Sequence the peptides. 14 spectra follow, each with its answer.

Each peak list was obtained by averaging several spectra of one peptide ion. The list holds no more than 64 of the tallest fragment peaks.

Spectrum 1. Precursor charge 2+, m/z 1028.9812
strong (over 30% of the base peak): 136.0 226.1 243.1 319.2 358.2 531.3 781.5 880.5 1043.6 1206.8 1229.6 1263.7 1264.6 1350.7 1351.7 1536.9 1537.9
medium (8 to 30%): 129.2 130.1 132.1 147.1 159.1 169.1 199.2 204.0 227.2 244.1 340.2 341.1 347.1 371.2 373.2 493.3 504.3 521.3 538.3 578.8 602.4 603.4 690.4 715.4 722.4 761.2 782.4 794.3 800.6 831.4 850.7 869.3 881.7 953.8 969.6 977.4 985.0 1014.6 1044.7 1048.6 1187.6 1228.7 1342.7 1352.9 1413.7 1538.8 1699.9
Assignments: y1 at 147.1; y4 at 538.3; y6 at 781.5; y7 at 880.5; y8 at 1043.6; y9 at 1206.8; y10 at 1263.7; y11 at 1350.7; y12 at 1536.9; y13 at 1699.9; y13++ at 850.7; b2 at 243.1; b3 at 358.2; b4 at 521.3; b6 at 794.3; b8 at 1014.6; y1-H2O at 129.2; y1-NH3 at 130.1; b2-NH3 at 226.1; b3-H2O at 340.2; b3-NH3 at 341.1; b4-NH3 at 504.3; b5-NH3 at 690.4; a4 at 493.3; Imm-Y at 136.0; Imm-W at 159.1; y7 M+1 at 881.7; y8 M+1 at 1044.7; y10 M+1 at 1264.6; y11 M+1 at 1351.7
Candidates: {"NQDYWSGYYVSRPFFK": "firm"}
Elemental formula: C99H129N23O26; Explained intensity: 58%

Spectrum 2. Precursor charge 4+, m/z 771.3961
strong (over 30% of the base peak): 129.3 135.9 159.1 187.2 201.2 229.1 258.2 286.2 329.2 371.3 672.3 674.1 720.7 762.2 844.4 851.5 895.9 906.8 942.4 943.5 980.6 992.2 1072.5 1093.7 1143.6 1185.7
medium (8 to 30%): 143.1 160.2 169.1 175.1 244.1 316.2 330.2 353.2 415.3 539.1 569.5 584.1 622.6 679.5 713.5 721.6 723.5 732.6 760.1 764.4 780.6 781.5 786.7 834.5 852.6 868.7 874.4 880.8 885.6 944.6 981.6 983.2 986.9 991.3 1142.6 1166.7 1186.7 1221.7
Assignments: y5 at 679.5; y6 at 780.6; y7 at 851.5; y8 at 980.6; y9 at 1093.7; y10 at 1221.7; y13++ at 760.1; y15++ at 874.4; b2 at 229.1; b3 at 286.2; y7-NH3 at 834.5; a2 at 201.2; a3 at 258.2; y7 M+1 at 852.6; y8 M+1 at 981.6
Candidates: {"LDGLPAM[+15.9949]VQAVHSNDPTVQLEATTQFRK": "good"}
Elemental formula: C133H216N38O44S; Explained intensity: 26%

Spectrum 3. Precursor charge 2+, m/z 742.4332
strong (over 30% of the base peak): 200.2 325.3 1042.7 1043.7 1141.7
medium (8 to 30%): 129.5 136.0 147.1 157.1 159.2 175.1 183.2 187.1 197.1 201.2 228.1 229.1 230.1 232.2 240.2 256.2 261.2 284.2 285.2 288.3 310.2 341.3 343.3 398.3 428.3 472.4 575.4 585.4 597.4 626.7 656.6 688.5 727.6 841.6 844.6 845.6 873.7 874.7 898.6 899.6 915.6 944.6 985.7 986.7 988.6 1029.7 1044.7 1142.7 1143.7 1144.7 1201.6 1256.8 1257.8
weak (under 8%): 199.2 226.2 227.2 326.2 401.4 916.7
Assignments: y1 at 175.1; y2 at 288.3; y3 at 401.4; y4 at 472.4; y5 at 585.4; y6 at 656.6; y7 at 727.6; y8 at 841.6; y9 at 898.6; y10 at 985.7; y11 at 1042.7; y12 at 1141.7; b3 at 343.3; y1-H2O at 157.1; b2-H2O at 197.1; b3-H2O at 325.3; a2 at 187.1; y9 M+1 at 899.6; y10 M+1 at 986.7; y11 M+1 at 1043.7; y12 M+1 at 1142.7
Candidates: {"LTQVGSGNAALALLR": "firm"}
Elemental formula: C64H114N20O20; Explained intensity: 44%

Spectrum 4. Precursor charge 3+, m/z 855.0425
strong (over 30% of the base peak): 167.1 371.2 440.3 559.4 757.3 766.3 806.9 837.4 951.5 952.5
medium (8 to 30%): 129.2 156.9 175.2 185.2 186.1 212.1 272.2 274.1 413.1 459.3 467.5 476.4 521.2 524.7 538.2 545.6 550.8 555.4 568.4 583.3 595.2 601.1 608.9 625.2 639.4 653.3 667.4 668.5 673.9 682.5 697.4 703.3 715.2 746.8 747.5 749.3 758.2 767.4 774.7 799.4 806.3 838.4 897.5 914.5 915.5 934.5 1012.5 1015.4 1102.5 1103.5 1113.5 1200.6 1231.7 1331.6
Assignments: y1 at 175.2; y2 at 274.1; y3 at 371.2; y4 at 538.2; y5 at 653.3; y7 at 897.5; y9 at 1113.5; y10 at 1200.6; y14++ at 806.9; b9 at 837.4; b10 at 951.5; b10++ at 476.4; b11++ at 524.7; b12++ at 568.4; b14++ at 682.5; y4-H3PO4 at 440.3; y4-NH3 at 521.2; y7-H3PO4 at 799.4; y9-H3PO4 at 1015.4; y10-H3PO4 at 1102.5; y11-H3PO4 at 1231.7; b12-H2O++ at 559.4; b13-H2O++ at 608.9; b2 or y3++ at 186.1; y6 or b8 at 766.3; y8-H3PO4 or y18-H3PO4++ at 914.5; b9 M+1 at 838.4; b10 M+1 at 952.5
Candidates: {"NAVTHN[+0.9840]GAANPSVESTDMIDS[+79.9663]PVR": "good"}
Elemental formula: C101H164N31O43PS; Explained intensity: 54%

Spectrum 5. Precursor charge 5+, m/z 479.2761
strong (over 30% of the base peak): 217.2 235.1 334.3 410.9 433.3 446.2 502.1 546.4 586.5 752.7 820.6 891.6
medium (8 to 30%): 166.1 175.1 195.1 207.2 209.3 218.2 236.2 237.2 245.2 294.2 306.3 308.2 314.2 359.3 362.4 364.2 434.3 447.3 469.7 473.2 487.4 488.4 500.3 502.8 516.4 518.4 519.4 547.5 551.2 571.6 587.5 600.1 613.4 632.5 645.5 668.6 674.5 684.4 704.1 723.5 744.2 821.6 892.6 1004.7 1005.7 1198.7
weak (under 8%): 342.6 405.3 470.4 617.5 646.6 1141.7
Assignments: y1 at 175.1; y3 at 359.3; y4 at 487.4; y5 at 586.5; y6 at 723.5; y6++ at 362.4; y7 at 820.6; y7++ at 410.9; y8 at 891.6; y9 at 1004.7; y9++ at 502.8; y10 at 1141.7; y10++ at 571.6; y11 at 1198.7; y11++ at 600.1; y12++ at 668.6; y12+++ at 446.2; y13++ at 704.1; y14++ at 752.7; y14+++ at 502.1; b2 at 235.1; b3 at 334.3; b4 at 433.3; b5 at 546.4; b6 at 645.5; y4-NH3 at 470.4; a2 at 207.2; a3 at 306.3; a4 at 405.3; a5 at 518.4; b4++ or b2-H2O at 217.2; b4 M+1 at 434.3; y4 M+1 at 488.4; b5 M+1 at 547.5; y5 M+1 at 587.5; b6 M+1 at 646.6; y7 M+1 at 821.6; y8 M+1 at 892.6; y9 M+1 at 1005.7
Candidates: {"PHVVLVPFPAHGHIAPHVQLAR": "firm"}
Elemental formula: C113H174N34O24; Explained intensity: 77%

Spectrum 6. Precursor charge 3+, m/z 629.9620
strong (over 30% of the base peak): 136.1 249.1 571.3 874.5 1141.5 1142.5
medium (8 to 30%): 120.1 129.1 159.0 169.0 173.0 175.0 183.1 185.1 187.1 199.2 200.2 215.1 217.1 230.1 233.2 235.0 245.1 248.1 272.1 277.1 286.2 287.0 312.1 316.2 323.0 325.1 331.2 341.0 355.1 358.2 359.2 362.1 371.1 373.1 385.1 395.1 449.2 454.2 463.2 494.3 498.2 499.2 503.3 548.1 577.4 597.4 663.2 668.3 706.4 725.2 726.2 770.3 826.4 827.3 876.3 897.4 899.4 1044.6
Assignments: y2 at 248.1; y3 at 395.1; y4 at 494.3; y6 at 770.3; y7 at 899.4; b2 at 249.1; b3 at 362.1; b5 at 548.1; b6 at 663.2; b8 at 876.3; y1-H2O at 129.1; y2-H2O at 230.1; Imm-F at 120.1
Candidates: {"M[+15.9949]TLADDVNLEEFVM[+15.9949]TK": "firm"}
Elemental formula: C80H130N18O30S2; Explained intensity: 21%

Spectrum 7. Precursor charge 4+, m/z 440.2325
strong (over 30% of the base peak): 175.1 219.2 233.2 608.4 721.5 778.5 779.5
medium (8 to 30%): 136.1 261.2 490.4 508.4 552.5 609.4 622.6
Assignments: y1 at 175.1; y5 at 608.4; y6 at 721.5; y7 at 778.5; y10++ at 552.5; b2 at 261.2; y12-H2O++ at 622.6; a2 at 233.2; y4-NH3 or b9++ at 490.4; y5 M+1 at 609.4
Candidates: {"LFVHSATSHGLTFNAR": "good"}
Elemental formula: C79H120N24O22; Explained intensity: 71%

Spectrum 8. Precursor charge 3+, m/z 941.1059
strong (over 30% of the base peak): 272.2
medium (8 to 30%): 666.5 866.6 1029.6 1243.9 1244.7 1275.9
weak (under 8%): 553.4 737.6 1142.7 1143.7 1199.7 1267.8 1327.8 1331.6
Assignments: b5 at 553.4; b6 at 666.5; b7 at 737.6; b8 at 866.6; b9 at 1029.6; b10 at 1142.7; b11 at 1199.7; b13 at 1327.8; y2 or b2 at 272.2; y23++ or b23++ at 1275.9; b10 M+1 at 1143.7
Candidates: {"RDAPIIAEYLGGAVNC[+57.0215]DAYHM[+15.9949]TDPR": "good"}
Elemental formula: C120H185N35O40S2; Explained intensity: 80%

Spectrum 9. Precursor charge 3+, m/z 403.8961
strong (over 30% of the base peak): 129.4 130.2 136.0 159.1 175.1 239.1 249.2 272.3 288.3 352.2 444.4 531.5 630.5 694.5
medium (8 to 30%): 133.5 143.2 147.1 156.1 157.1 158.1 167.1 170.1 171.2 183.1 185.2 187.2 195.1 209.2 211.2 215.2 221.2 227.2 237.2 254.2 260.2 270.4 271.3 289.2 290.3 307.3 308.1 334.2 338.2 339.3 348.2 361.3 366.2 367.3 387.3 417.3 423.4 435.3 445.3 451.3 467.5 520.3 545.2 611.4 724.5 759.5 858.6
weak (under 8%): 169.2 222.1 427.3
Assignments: y1 at 175.1; y2 at 288.3; y3 at 387.3; y4 at 444.4; y5 at 630.5; y6 at 759.5; y7 at 858.6; b2 at 215.2; b3 at 352.2; b4 at 451.3; y2-NH3 at 271.3; y4-NH3 at 427.3; b3-H2O at 334.2; a2 at 187.2; a4 at 423.4; Imm-W at 159.1; y4 M+1 at 445.3
Candidates: {"LTHVEWGVIR": "firm"}
Elemental formula: C56H88N16O14; Explained intensity: 37%

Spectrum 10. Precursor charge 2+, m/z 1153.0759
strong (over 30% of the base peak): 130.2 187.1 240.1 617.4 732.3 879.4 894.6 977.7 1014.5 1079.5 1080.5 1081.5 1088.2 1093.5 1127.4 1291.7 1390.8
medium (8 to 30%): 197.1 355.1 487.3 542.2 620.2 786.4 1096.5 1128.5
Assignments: y5 at 617.4; y6 at 732.3; y7 at 879.4; y9 at 1079.5; y11 at 1291.7; y12 at 1390.8; y19++ at 1096.5; b5 at 542.2; b7 at 786.4; b9 at 1014.5; y4-NH3 at 487.3; y9 M+1 at 1080.5
Candidates: {"LANDKDEEVLVAEFDLDEIK": "firm"}
Elemental formula: C101H161N23O38; Explained intensity: 54%

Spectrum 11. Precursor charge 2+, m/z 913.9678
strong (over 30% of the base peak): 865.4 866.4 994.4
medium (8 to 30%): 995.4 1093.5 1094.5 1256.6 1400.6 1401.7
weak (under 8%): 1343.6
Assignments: y9 at 865.4; y10 at 994.4; y11 at 1093.5; y12 at 1256.6; y13 at 1343.6; y14 at 1400.6; y9 M+1 at 866.4; y10 M+1 at 995.4; y11 M+1 at 1094.5; y14 M+1 at 1401.7
Candidates: {"LALEGSYVEPGPGGDPIR": "good"}
Elemental formula: C81H127N21O27; Explained intensity: 100%

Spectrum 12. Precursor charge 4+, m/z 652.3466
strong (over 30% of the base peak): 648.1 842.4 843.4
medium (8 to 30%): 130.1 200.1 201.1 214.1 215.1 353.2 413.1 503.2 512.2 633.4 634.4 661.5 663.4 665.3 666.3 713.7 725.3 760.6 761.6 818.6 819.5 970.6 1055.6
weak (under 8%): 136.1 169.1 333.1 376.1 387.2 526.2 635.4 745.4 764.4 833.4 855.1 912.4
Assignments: y8 at 842.4; y9 at 970.6; y12++ at 661.5; y14++ at 760.6; y15++ at 818.6; b6 at 666.3; y1-NH3 at 130.1; y2-H2O at 200.1; y2-NH3 at 201.1; y4-NH3 at 413.1; b3-NH3 at 353.2; b12-H2O++ at 634.4; a2 at 214.1; y13++ or a7 at 725.3; precursor-H2O++++ at 648.1; y8 M+1 at 843.4
Candidates: {"QLQKPASM[+15.9949]ADAQGFFKPLSDVIAK": "good"}
Elemental formula: C117H188N30O35S; Explained intensity: 67%

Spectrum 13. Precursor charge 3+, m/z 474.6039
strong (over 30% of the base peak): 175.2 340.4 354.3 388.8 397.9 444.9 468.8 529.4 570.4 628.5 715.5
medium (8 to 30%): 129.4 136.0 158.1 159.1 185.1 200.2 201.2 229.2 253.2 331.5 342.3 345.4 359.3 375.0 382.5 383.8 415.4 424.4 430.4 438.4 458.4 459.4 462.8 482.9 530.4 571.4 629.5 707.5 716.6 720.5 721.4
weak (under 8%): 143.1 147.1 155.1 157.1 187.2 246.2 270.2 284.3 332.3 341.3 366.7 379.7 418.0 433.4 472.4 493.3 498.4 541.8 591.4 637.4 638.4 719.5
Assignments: y1 at 175.2; y2 at 246.2; y3 at 359.3; y4 at 458.4; y5 at 529.4; y6 at 628.5; y7 at 715.5; b2 at 270.2; b5 at 570.4; b6 at 707.5; b6++ at 354.3; b7++ at 397.9; b9++ at 482.9; y2-NH3 at 229.2; b6-H2O++ at 345.4; b7-H2O++ at 388.8; y3-NH3 or y10+++ at 342.3; precursor-H2O+++ at 468.8; y4 M+1 at 459.4; y5 M+1 at 530.4; b5 M+1 at 571.4; y6 M+1 at 629.5; y7 M+1 at 716.6
Candidates: {"LRQGDHSVAVLAR": "firm"}
Elemental formula: C60H104N22O18; Explained intensity: 50%

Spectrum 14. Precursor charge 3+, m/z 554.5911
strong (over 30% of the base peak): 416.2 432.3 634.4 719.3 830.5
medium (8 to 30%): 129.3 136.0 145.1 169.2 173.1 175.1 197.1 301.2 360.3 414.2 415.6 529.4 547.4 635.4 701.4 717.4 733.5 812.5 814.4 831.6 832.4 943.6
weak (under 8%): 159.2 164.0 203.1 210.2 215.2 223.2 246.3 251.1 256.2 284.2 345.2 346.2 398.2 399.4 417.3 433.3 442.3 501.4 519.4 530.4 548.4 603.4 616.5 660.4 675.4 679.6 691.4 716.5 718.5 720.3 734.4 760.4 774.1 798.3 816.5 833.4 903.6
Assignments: y1 at 175.1; y2 at 246.3; y3 at 345.2; y4 at 432.3; y5 at 547.4; y6 at 634.4; y7 at 733.5; y8 at 830.5; y9 at 943.6; y14++ at 774.1; b2 at 173.1; b6 at 719.3; b6++ at 360.3; b7 at 832.4; y4-H2O at 414.2; y5-H2O at 529.4; y8-H2O at 812.5; b6-H2O at 701.4; b7-H2O at 814.4; a2 at 145.1; y11+++ or y8++ at 415.6; Imm-Y at 136.0; y4 M+1 at 433.3; y5 M+1 at 548.4; y6 M+1 at 635.4; b6 M+1 at 720.3; y7 M+1 at 734.4; y8 M+1 at 831.6; b7 M+1 at 833.4
Candidates: {"N[+0.9840]GMDYHIPVSDSVAR": "firm"}
Elemental formula: C70H108N20O25S; Explained intensity: 68%

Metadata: organism=Zea mays. Dissociation method: HCD. Low-resolution MS/MS; allow 0.5 m/z on fragment masses.